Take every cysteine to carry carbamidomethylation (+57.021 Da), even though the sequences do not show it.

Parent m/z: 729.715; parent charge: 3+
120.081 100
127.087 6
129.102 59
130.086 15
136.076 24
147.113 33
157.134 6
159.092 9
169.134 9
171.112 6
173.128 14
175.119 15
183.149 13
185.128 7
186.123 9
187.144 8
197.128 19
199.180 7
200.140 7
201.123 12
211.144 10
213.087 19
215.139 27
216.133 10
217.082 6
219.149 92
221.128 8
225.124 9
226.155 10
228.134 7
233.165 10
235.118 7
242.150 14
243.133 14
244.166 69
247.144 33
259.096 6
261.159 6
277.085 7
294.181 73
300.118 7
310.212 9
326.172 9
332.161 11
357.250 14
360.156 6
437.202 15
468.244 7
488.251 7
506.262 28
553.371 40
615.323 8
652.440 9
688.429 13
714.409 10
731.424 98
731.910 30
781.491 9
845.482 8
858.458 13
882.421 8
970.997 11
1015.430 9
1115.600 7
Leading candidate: FVASKPLEEEEM[+15.9949]EVPVLPK - very likely
Modifications: oxidation on M12
Formula: C99H159N21O32S
Calculated monoisotopic mass: 2186.1181 Da
Explained intensity: 42%
Bond coverage: 6 of 18
Protein match: Nuclear pore complex protein Nup153 (NUP153, P49790)
Protein positions: 456-474
Explained peaks: 120.08 imm F | 129.10 y(1)-H2O | 130.09 y(1)-NH3 | 147.11 y(1) | 219.15 a(2) | 226.16 y(2)-H2O | 244.17 y(2) | 247.14 b(2) | 310.21 internal PVL | 326.17 internal EVP | 357.25 y(3) | 553.37 y(5) | 652.44 y(6) | 971.00 y(17)^2+

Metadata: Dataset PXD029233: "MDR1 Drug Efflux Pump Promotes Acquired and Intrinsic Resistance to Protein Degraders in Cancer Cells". Material from Homo sapiens was analysed. The study asks how cancer cells acquire resistance to PROTAC protein degraders. Total proteomes of degrader-resistant cancer cell lines, such as MZ1-resistant SUM159 cells, were compared with parental cells to identify resistance mechanisms, which pointed to the drug efflux pump MDR1. Sample conditions: strain: SUM159; material: cancer cells; resistance: MZ1-resistant; extract: total proteome. Peptides were generated by digestion with trypsin. The peptide ions were fragmented by HCD.